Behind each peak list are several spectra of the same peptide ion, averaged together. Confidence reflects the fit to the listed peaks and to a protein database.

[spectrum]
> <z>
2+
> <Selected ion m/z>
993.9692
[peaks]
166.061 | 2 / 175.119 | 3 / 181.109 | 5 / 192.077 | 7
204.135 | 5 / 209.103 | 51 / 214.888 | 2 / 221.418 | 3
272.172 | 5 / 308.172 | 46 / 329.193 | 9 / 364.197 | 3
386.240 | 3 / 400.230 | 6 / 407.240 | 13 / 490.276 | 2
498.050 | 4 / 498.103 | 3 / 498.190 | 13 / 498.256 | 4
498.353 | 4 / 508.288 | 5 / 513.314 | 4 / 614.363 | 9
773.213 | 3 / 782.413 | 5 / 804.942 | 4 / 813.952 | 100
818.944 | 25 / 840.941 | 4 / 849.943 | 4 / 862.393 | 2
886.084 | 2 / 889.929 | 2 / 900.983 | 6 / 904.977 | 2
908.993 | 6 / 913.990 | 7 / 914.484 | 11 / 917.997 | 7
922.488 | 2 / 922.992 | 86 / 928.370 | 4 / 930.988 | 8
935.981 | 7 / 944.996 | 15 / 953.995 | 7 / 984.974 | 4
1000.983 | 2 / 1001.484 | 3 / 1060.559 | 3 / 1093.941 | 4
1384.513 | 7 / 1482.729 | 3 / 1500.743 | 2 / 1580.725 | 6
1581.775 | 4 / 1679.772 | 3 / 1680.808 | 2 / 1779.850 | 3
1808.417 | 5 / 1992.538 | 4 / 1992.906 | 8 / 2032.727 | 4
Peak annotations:
* 209.103 = b2+
* 614.363 = y6+
* 329.193 = y3+
* 400.230 = y4+
* 272.172 = y2+
* 181.109 = a2+
* 513.314 = y5+
* 175.119 = y1+
* 889.929 = y15++
Interpretation: HAH(ph)VVTTTTH(ph)KTLAGPR
Match confidence: 75%
Close rivals: HAVH(ph)VTTTTH(ph)KTLAGPR, 25%

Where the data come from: Species sampled: Escherichia coli. Which fragmentation method? HCD.